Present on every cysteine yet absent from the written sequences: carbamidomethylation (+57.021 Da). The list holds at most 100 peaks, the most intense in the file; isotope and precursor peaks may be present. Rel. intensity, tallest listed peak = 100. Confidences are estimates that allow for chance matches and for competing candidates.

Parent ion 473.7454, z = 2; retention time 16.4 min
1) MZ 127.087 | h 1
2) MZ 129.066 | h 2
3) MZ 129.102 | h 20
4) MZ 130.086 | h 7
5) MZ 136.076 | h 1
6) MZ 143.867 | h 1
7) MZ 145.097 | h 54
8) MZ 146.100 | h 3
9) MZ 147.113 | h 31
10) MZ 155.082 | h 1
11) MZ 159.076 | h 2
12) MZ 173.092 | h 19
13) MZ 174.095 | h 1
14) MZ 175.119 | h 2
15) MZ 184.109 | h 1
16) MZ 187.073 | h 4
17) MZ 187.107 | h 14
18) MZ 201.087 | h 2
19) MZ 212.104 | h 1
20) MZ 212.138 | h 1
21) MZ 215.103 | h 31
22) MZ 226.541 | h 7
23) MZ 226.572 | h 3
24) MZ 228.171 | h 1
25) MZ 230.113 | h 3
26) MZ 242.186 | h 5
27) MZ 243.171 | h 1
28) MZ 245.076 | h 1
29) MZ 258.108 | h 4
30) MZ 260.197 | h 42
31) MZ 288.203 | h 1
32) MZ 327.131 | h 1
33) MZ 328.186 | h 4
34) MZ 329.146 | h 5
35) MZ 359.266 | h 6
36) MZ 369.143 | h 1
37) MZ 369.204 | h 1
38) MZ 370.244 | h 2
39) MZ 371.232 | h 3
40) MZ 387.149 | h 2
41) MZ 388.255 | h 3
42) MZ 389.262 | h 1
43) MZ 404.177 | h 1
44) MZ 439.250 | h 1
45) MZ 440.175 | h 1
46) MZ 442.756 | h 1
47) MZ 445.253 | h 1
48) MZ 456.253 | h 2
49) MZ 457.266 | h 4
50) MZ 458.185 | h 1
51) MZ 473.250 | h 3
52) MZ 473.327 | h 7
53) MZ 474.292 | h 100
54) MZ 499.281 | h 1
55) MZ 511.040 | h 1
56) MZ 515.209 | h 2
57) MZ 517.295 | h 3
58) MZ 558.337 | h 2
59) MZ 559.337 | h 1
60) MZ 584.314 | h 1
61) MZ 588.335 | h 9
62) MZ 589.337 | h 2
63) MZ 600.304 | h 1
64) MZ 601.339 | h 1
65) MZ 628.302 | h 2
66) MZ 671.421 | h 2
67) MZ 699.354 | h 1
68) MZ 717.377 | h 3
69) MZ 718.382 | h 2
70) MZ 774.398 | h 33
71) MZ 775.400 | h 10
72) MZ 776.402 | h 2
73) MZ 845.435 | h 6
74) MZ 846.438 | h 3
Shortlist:
1. TAGEAEQLK [0.99]
Molecular formula: C39H67N11O16
Calculated monoisotopic mass: 945.4767 Da
Error: -0.5 ppm
Matched intensity: 56%
Backbone bonds with an ion: 8 of 8
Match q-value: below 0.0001
Taxon: Fervidobacterium pennivorans
Observed mass: 945.476 Da
Termini: one end was not made by the enzyme
Identified fragments: 129.066 = internal-AG; 129.102 = y1-H2O; 130.086 = y1-NH3; 145.097 = a2; 146.100 = a2 isotope; 147.113 = y1; 155.082 = b2-H2O; 173.092 = b2; 174.095 = b2 isotope; 201.087 = internal-EA; 212.104 = b3-H2O; 230.113 = b3; 242.186 = y2-H2O; 243.171 = y2-NH3; 258.108 = internal-EQ; 260.197 = y2; 329.146 = internal-AEQ; 370.244 = y3-H2O; 371.232 = y3-NH3; 387.149 = internal-GEAE; 388.255 = y3; 389.262 = y3 isotope; 458.185 = internal-EAEQ; 517.295 = y4; 588.335 = y5; 589.337 = y5 isotope; 717.377 = y6; 718.382 = y6 isotope; 774.398 = y7; 775.400 = y7 isotope; 776.402 = y7 2nd isotope; 845.435 = y8; 846.438 = y8 isotope

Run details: In terms of species, the sample is from Fervidobacterium pennivorans DSM 9078. The sample: strain: DSM 9078; genome: CP003260. Proteins were subjected to digestion with trypsin. Which instrument? Orbitrap Exploris 480.